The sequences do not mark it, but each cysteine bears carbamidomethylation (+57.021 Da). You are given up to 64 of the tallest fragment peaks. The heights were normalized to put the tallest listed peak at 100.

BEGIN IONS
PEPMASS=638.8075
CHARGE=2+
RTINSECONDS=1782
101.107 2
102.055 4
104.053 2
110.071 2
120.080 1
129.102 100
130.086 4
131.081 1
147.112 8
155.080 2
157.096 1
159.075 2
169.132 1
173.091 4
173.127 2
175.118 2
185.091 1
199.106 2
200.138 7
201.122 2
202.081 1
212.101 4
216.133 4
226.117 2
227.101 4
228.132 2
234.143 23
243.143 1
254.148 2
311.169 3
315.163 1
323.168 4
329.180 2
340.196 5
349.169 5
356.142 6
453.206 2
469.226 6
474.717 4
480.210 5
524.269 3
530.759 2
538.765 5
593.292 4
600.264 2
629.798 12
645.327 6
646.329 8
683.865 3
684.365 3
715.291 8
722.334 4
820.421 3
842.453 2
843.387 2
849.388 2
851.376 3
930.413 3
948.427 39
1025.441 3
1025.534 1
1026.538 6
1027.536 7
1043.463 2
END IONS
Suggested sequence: EAKPEELMDSK [firm]
Error: -1.0 ppm
From protein: VAMP (vesicle-associated membrane protein)-associated protein B and C (VAPB, A0A671TZL0)
Residues: 114-124
Organism: Sparus aurata
Measured neutral mass: 1275.600 Da
Assignments: [(101.11, "imm K"), (102.06, "a_1"), (104.05, "imm M"), (129.10, "y_1-H2O"), (130.09, "y_1-NH3"), (147.11, "y_1"), (173.09, "a_2"), (216.13, "y_2-H2O"), (234.14, "y_2"), (311.17, "b_3-H2O"), (329.18, "b_3"), (349.17, "y_3"), (356.14, "internal PEE"), (469.23, "internal PEEL"), (474.72, "y_8++"), (480.21, "y_4"), (538.77, "y_9++"), (593.29, "y_5"), (600.26, "internal PEELM"), (629.80, "parent-H2O++"), (715.29, "internal PEELMD"), (722.33, "y_6"), (851.38, "y_7"), (930.41, "y_8-H2O"), (948.43, "y_8"), (1043.46, "b_9")]

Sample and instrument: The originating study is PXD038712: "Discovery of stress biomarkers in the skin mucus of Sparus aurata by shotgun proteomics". The sample is from Sparus aurata. For digestion, trypsin was used. Mass spectrometer used: Q Exactive.